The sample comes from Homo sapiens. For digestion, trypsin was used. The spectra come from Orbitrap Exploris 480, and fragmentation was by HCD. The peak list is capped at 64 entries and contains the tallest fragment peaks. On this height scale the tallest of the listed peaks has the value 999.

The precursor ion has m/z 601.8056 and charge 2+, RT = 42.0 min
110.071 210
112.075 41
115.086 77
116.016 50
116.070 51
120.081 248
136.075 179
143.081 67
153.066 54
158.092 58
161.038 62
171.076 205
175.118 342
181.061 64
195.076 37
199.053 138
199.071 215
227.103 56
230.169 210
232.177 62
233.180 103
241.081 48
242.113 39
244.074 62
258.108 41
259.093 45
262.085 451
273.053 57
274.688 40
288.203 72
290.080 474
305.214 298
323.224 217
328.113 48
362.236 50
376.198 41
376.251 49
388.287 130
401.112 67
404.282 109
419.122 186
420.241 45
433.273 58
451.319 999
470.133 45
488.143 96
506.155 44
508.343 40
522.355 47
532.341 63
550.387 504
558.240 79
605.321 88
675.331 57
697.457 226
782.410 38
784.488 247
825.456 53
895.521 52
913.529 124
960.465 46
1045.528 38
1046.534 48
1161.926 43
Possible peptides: {"C[+57.0215]EESFVK[+304.2071]": "secure, 99%"}
Modifications: carbamidomethylation on C1 and a TMTpro tag on K7
Monoisotopic mass: 1201.5974 Da
Precursor error: -0.6 ppm
Cleavages seen: 5 of 6
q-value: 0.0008
Residues the ladder does not order: C1-E2
Assignments:
451.319 → y1
550.387 → y2
697.457 → y3
784.488 → y4
913.529 → y5
290.080 → b2
419.122 → b3
506.155 → b4
895.521 → y5-H2O
401.112 → b3-H2O
488.143 → b4-H2O
262.085 → a2
241.081 → internal EE-H2O
259.093 → internal EE
120.081 → imm(F)
305.214 → intact tag